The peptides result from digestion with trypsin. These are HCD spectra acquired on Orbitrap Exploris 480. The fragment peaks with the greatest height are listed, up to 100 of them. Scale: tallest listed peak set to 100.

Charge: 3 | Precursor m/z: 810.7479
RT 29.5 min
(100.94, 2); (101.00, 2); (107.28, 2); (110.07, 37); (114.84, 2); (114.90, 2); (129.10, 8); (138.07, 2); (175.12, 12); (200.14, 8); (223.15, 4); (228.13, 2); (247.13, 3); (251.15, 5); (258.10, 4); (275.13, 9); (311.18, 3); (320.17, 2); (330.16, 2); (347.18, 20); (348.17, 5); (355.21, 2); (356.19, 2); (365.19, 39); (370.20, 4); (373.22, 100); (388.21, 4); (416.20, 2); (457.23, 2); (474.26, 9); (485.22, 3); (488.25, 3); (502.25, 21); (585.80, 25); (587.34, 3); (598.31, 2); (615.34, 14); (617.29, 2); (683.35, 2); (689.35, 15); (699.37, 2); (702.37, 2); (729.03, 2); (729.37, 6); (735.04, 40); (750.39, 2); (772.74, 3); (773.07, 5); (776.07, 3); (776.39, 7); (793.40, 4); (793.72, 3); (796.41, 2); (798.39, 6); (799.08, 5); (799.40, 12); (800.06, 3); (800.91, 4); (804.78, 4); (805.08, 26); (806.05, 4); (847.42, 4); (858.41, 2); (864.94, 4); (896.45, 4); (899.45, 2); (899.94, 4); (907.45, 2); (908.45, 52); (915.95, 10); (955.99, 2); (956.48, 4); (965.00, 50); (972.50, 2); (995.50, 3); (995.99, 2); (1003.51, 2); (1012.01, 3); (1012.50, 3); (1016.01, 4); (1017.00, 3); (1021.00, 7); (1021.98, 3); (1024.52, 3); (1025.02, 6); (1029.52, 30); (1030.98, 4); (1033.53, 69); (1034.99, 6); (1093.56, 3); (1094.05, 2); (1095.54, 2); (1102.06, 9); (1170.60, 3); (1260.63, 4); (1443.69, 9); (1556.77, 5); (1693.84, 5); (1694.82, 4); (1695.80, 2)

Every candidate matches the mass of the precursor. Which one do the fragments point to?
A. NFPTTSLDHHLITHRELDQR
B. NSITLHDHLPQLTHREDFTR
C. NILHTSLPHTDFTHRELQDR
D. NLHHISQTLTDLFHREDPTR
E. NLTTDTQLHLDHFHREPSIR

It's D: NLHHISQTLTDLFHREDPTR. Ion matches (b and y): 1 for A, 1 for B, 3 for C, 20 for D and 4 for E.

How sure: 0.99
Annotated peaks:
175.12 y1 +R
373.22 y3 +PT
488.25 y4 +D
617.29 y5 +E
1170.60 y9
585.80 y9^2
750.39 y12^2 +LTD
800.91 y13^2 +T
864.94 y14^2 +Q
908.45 y15^2 +S
965.00 y16^2 +I
1033.53 y17^2 +H
689.35 y17^3
1102.06 y18^2 +H
735.04 y18^3
228.13 b2 +NL
365.19 b3 +H
502.25 b4 +H
615.34 b5 +I
702.37 b6 +S
1260.63 b11
1029.52 b17^2
355.21 y3-H2O
356.19 y3-NH3
899.45 y15-H2O^2
899.94 y15-NH3^2
955.99 y16-H2O^2
956.48 y16-NH3^2
1024.52 y17-H2O^2
1025.02 y17-NH3^2
347.18 b3-H2O
348.17 b3-NH3
485.22 b4-NH3
598.31 b5-NH3
457.23 b8-H2O^2
1021.00 b17-NH3^2
200.14 a2
474.26 a4
587.34 a5
805.08 precursor-NH3^3
223.15 internal-LH-CO
247.13 internal-HH-CO
251.15 internal-LH
275.13 internal-HH
388.21 internal-LHH
110.07 Imm-H